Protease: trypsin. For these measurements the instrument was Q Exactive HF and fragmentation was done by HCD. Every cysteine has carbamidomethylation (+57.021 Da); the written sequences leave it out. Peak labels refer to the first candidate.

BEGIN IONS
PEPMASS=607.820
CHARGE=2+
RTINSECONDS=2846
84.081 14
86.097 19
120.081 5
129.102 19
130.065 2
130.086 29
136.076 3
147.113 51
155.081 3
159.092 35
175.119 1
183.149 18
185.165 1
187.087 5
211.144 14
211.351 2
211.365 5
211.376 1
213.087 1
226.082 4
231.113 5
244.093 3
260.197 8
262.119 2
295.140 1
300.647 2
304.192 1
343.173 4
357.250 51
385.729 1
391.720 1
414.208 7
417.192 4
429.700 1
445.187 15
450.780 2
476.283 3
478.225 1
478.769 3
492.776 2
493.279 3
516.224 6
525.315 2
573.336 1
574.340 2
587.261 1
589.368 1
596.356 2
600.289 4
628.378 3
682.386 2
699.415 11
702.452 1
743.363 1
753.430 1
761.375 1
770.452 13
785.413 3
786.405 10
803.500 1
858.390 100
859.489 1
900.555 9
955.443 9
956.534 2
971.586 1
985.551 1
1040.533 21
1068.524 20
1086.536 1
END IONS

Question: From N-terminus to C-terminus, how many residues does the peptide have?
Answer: Peptide length = 10 residues.

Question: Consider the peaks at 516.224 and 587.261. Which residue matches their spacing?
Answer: A gap of 71.037 fits alanine (A), residue mass 71.037.

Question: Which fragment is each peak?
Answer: 147.113 -> y1 +K, 260.197 -> y2 +I, 357.250 -> y3 +P, 628.378 -> y5 +RD, 699.415 -> y6 +A, 770.452 -> y7 +A, 385.729 -> y7^2, 956.534 -> y8 +W, 478.769 -> y8^2, 445.187 -> b3 +[Gln->pyro-Glu]-QFW, 516.224 -> b4 +A, 587.261 -> b5 +A, 743.363 -> b6 +R, 858.390 -> b7 +D, 429.700 -> b7^2, 955.443 -> b8 +P, 478.225 -> b8^2, 1068.524 -> b9 +I, 129.102 -> y1-H2O, 130.086 -> y1-NH3, 682.386 -> y6-NH3, 753.430 -> y7-NH3, 231.113 -> a2, 417.192 -> a3, 1040.533 -> a9, 183.149 -> int(PI-CO), 211.144 -> int(PI), 213.087 -> int(DP), 343.173 -> int(ARD), 414.208 -> int(AARD), 84.081 -> immonium K-NH3, 86.097 -> immonium L/I, 120.081 -> immonium F, 159.092 -> immonium W

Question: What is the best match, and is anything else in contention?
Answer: [Gln->pyro-Glu]-QFWAARDPIK (confidence 99%)

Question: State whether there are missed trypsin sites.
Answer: 1, on the C-terminal side of R6.